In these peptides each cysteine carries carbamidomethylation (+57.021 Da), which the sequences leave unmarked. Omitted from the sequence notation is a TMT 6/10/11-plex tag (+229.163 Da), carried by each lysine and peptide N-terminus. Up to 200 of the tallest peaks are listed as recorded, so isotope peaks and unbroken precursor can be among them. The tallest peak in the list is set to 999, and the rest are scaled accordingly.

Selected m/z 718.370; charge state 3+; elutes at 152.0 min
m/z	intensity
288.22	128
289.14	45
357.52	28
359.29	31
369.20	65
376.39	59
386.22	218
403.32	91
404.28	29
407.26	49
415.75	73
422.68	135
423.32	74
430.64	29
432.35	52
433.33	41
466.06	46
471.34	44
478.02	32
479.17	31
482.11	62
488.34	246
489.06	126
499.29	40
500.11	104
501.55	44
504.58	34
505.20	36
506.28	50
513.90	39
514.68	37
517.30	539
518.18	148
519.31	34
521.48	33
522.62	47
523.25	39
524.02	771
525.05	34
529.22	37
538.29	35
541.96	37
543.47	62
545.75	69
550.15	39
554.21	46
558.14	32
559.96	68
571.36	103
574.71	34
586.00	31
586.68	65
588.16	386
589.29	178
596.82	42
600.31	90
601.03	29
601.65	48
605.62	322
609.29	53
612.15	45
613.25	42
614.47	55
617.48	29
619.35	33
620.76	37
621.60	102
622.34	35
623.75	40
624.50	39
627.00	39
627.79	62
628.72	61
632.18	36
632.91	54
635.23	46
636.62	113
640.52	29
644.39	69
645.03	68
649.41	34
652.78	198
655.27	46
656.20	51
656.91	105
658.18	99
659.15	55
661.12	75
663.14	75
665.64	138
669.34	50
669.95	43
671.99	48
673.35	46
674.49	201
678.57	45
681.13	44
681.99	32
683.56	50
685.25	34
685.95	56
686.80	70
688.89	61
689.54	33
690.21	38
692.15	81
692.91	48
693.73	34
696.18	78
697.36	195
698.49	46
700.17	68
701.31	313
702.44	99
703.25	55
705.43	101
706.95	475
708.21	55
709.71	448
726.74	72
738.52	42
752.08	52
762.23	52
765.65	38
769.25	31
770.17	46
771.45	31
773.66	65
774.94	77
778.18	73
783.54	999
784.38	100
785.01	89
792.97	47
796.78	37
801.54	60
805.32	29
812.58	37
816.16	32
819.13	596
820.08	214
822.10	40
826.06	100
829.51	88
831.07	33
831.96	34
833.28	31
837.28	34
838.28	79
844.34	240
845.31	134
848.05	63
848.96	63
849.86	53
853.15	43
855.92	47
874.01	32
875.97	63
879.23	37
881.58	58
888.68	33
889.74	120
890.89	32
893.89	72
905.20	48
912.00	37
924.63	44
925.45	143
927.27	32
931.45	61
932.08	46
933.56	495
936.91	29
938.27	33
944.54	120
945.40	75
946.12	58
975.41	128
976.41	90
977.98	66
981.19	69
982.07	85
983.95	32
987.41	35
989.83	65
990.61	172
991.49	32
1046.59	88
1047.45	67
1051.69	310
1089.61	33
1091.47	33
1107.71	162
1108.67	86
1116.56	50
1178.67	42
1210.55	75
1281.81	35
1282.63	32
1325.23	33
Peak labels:
y2 +LR 288.22
y3 +D 403.32
y4 +N 517.30
y5 +A 588.16
y6 +L 701.31
y7 +Q 829.51
y8 +D 944.54
b3 +TTP 529.22
b4 +A 600.31
b6 +LM 844.34
b7 +M 975.41
b7²⁺ 488.34
b8 +A 1046.59
b8²⁺ 524.02
b9²⁺ +Y 605.62
b12²⁺ +DQL 783.54
b13²⁺ +A 819.13
b15²⁺ +ND 933.56
y3-NH3 386.22
y4-NH3 500.11
y4 isotope 518.18
y5 isotope 589.29
y6 isotope 702.44
b6 isotope 845.31
y8 isotope 945.40
b7 isotope 976.41
b8 isotope 1047.45
Assignment: TTPALMMAYDQLANDLR
Estimated probability: 0.99
Modifications: only the fixed ones; Calculated monoisotopic mass: 2152.0860 Da; Matched intensity: 38%; Cleavages seen: 12 of 16; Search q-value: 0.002; Taxon: Paratrimastix pyriformis; Neutral mass: 2152.088 Da; Order not fixed by the main ion series: T1-P3, L5-M6, L16-R17

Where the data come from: Material from Paratrimastix pyriformis was analysed. The sample: material: cells; tmt channels: differential centrifugation subcellular fractions (LOPIT). Proteolysis was carried out with trypsin. Spectra from Orbitrap Fusion, fragmentation method CID. Low-resolution MS/MS; allow 0.5 m/z on fragment masses.